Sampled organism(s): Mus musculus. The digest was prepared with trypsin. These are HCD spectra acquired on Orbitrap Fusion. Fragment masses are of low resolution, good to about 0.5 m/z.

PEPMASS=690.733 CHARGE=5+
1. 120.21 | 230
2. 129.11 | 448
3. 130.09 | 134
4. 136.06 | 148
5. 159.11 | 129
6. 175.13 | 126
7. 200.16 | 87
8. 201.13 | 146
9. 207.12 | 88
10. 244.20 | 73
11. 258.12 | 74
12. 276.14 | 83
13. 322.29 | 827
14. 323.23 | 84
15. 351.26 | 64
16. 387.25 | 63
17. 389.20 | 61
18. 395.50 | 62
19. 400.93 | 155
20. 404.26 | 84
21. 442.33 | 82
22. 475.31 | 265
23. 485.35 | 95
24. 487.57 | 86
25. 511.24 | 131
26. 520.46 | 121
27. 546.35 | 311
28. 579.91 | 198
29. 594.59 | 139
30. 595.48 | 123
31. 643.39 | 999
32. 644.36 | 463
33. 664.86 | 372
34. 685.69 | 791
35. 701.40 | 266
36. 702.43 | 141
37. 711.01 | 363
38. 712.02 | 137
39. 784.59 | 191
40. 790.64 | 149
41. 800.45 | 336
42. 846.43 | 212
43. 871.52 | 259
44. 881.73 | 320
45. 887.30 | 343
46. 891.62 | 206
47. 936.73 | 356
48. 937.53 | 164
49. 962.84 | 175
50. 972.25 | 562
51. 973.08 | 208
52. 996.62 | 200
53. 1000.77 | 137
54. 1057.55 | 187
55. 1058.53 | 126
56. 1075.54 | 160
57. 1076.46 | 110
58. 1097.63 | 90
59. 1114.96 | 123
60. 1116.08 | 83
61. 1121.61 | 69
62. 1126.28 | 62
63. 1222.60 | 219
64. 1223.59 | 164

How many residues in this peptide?
The peptide is 31 residues long.

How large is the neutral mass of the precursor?
3448.629 Da [(m/z − 1.00728) × 5].

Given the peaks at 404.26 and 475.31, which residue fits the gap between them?
Observed difference: 71.05. Matching residue: alanine (A). Residue mass: 71.04.

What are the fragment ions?
- y1 +R, 175.13
- y3 +TQ, 404.26
- y4 +A, 475.31
- y5 +A, 546.35
- y6 +P, 643.39
- y6 2+, 322.29
- y19 3+, 711.01
- b4 2+, 244.20
- b6 +VD, 701.40
- b6 2+, 351.26
- b7 +V, 800.45
- b7 2+, 400.93
- b10 +TSS, 1075.54
- b11 +F, 1222.60
- b16 2+, 891.62
- b25 3+, 936.73
- y3-NH3, 387.25
- y18 2+ or b18-H2O 2+, 1000.77
- imm. F, 120.21
- imm. Y, 136.06
- y6 isotope, 644.36
- b6 isotope, 702.43
- b10 isotope, 1076.46
- b11 isotope, 1223.59

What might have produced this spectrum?
SENRVDVTSSFPMTETVHHSPAYSFPAATQR
How sure: 90%

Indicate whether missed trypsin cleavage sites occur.
Yes; the enzyme missed 1, after R4.